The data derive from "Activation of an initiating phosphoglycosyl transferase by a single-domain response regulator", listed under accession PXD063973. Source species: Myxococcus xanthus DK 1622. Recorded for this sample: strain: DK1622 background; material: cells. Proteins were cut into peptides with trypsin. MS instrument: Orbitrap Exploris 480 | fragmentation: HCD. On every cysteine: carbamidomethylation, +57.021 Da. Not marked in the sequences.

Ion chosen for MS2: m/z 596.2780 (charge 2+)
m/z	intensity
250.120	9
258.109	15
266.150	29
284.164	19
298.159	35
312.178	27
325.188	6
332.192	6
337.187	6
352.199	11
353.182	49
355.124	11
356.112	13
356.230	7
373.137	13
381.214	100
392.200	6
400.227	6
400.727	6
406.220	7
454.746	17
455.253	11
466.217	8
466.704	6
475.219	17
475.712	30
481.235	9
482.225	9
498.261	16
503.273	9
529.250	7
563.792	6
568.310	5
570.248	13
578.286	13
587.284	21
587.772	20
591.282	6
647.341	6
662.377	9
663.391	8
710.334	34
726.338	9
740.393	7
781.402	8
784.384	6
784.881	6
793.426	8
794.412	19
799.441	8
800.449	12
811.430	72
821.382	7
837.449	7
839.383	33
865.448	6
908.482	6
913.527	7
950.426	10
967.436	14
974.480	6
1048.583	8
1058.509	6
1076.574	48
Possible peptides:
* [Gln->pyro-Glu]-QIQEDPWHR [confident]
Modifications: cyclisation to pyroglutamate on the N-terminus
Monoisotopic mass: 1190.5469 Da
Share of listed intensity explained: 38%
Bond coverage: 6 of 8
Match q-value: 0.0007
Protein: Small ribosomal subunit protein bS1 (rpsA, Q1D5U8)
Residues: 277-285
Neutral mass: 1190.541 Da
Peaks accounted for:
y_4++: 298.159
y_2: 312.178
a_3: 325.188
b_3: 353.182
int. QED-H2O: 355.124
int. QED: 373.137
y_7-H2O++: 475.219
y_7-NH3++: 475.712
y_3-NH3: 481.235
b_4: 482.225
y_3: 498.261
y_4-NH3: 578.286
p-H2O++: 587.284
p-NH3++: 587.772
y_5: 710.334
y_6-H2O: 821.382
y_6: 839.383
y_7-NH3: 950.426
y_7: 967.436